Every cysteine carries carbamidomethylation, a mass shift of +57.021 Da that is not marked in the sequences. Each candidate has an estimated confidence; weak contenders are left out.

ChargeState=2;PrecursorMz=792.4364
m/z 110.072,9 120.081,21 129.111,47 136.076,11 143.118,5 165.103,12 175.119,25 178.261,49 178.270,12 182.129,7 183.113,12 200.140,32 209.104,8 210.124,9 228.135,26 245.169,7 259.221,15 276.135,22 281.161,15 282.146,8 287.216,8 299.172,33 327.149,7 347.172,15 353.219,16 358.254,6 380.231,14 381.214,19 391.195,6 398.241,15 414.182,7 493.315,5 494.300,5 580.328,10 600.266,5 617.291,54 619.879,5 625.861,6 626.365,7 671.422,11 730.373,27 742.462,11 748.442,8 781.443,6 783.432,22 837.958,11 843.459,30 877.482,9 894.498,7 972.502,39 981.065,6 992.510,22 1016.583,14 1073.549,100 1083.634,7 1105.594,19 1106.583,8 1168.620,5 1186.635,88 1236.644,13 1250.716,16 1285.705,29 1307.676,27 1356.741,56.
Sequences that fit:
* QVAVLTEILPESER [99%]
PTMs: none; Chemical formula: C69H118N18O24; Monoisotopic mass: 1582.8566 Da; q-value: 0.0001; Organism: Rhizobium etli; Neutral mass: 1582.858 Da
Peak annotations:
y1: 175.12
a2: 200.14
b2-H2O: 210.12
b2: 228.14
b3-H2O: 281.16
b3-NH3: 282.15
b3: 299.17
b4-H2O: 380.23
b4-NH3: 381.21
y3: 391.20
b4: 398.24
b5-H2O: 493.32
b5-NH3: 494.30
y5-NH3: 600.27
y5: 617.29
y6: 730.37
prec-H2O^2: 783.43
y7: 843.46
y8: 972.50
y9: 1073.55
y10-H2O: 1168.62
y10: 1186.64
y11: 1285.71
y12: 1356.74

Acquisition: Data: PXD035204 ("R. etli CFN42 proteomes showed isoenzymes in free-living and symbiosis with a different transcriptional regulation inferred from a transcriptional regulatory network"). The sample was obtained from Rhizobium etli CFN 42. Conditions of this sample: strain: CFN42; material: free-living cells; setting: free-living culture; time: 6 h growth; medium: minimal medium with ammonium chloride and succinate. The peptides result from digestion with trypsin. Measured on LTQ (HCD).